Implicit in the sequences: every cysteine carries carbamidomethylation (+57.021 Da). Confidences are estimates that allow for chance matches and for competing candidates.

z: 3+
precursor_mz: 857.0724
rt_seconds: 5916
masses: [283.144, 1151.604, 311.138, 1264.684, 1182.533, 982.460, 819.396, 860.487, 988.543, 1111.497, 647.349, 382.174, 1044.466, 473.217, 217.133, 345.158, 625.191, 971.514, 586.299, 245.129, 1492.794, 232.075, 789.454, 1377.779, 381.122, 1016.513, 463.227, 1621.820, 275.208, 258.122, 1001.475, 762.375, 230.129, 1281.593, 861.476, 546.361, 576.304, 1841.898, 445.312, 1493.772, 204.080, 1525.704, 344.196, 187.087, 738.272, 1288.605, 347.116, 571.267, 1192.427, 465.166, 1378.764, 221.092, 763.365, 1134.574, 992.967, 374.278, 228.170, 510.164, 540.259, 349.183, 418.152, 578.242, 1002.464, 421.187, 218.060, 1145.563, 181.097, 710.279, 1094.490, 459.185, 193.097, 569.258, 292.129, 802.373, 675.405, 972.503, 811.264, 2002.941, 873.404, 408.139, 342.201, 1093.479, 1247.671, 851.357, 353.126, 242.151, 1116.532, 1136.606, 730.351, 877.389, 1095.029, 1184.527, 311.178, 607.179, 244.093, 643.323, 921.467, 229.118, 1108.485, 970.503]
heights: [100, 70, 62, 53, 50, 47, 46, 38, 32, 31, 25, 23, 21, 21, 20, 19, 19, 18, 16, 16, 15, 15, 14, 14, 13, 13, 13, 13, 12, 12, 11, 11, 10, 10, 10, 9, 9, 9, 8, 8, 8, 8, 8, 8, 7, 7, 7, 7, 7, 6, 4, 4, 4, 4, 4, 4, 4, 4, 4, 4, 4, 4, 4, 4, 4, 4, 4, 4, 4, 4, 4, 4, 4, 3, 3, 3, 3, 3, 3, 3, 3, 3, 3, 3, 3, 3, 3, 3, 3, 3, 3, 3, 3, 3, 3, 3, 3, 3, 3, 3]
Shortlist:
* FYAWCGYEDILYQANETAVKK: almost certain
Mods: only the fixed ones
Elemental formula: C119H169N27O35S
Share of listed intensity explained: 52%
Backbone bonds with an ion: 17 of 20
From protein: Esterase family protein (IGS65_001445, A0AAX1K348)
Residues: 199-219
Species: Streptococcus mutans
Measured neutral mass: 2568.195 Da
Residues the ladder does not order: F1-Y2, G6-Y7
Labelled peaks:
* 193.097 = GY-CO internal
* 218.060 = CG internal
* 221.092 = GY internal
* 228.170 = VK internal
* 229.118 = DI internal
* 230.129 = AW-CO internal
* 244.093 = NE internal
* 258.122 = AW internal
* 275.208 = y2
* 283.144 = a2
* 292.129 = YQ internal
* 311.138 = b2
* 342.201 = DIL internal
* 347.116 = WC internal
* 374.278 = y3
* 381.122 = CGY internal
* 382.174 = b3
* 408.139 = YED internal
* 418.152 = AWC internal
* 421.187 = YAW internal
* 445.312 = y4
* 510.164 = CGYE internal
* 546.361 = y5
* 576.304 = y10^2
* 675.405 = y6
* 710.279 = b5-H2O
* 789.454 = y7
* 860.487 = y8
* 921.467 = y16^2
* 971.514 = y9-NH3
* 988.543 = y9
* 992.967 = y17-NH3^2
* 1001.475 = y17^2
* 1134.574 = y10-NH3
* 1151.604 = y10
* 1192.427 = b9
* 1247.671 = y11-NH3
* 1264.684 = y11
* 1377.779 = y12
* 1492.794 = y13
* 1621.820 = y14
* 1841.898 = y16

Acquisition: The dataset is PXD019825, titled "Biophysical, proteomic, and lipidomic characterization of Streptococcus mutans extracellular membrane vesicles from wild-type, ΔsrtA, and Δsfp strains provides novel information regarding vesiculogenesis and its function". Organism: Streptococcus mutans serotype C. Sample details: material: cytoplasmic membrane; medium: Terleckyj defined medium; genotype: srtA deletion. Enzymatic digestion was performed using trypsin. Instrument | Q Exactive HF.